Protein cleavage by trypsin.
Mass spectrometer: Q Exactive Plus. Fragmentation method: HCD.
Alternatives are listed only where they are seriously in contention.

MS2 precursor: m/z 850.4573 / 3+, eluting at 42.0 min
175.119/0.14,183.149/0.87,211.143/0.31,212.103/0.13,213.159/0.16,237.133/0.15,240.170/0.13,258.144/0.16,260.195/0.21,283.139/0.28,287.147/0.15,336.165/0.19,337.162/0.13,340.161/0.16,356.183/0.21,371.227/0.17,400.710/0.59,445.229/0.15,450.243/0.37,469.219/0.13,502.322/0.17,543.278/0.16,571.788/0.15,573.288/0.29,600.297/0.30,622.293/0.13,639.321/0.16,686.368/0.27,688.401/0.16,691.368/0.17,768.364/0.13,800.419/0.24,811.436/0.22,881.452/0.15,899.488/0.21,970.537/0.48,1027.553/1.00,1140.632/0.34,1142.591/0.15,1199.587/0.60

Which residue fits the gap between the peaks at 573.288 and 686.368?
Measured gap 113.080 versus residue mass 113.084: a match to leucine or isoleucine (L/I).

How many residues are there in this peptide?
It has 24 residues.

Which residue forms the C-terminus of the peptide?
It is lysine (K).

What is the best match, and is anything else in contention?
HVHAQINVEGGGPIIGPGQWIEIK, probability 0.99

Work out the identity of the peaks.
183.149 int. PI-28, 211.143 int. PI, 212.103 int. GGP, 237.133 b2, 260.195 y2, 283.139 int. PGQ, 287.147 b5(2+), 337.162 int. HAQ, 340.161 int. GPGQ, 356.183 b3-18, 371.227 y3-18, 400.710 b7(2+), 445.229 b4, 450.243 b8(2+), 469.219 int. PGQW, 502.322 y4, 543.278 b10(2+), 571.788 b11(2+), 573.288 b5, 600.297 b12(2+), 686.368 b6, 688.401 y5, 800.419 b7, 899.488 b8, 970.537 y8, 1027.553 y9, 1140.632 y10, 1199.587 b12

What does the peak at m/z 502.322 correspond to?
m/z 502.322 represents y4, namely the last 4 residues (IEIK), charge 1+.

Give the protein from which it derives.
Methane monooxygenase/ammonia monooxygenase subunit B (LMG27198_06180, A0A9W6GU36, Methylocystis echinoides), residues 133 to 156.

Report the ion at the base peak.
m/z 1027.553 is due to y9, that is, the last 9 residues (GPGQWIEIK), charge 1+.

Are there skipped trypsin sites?
There are none.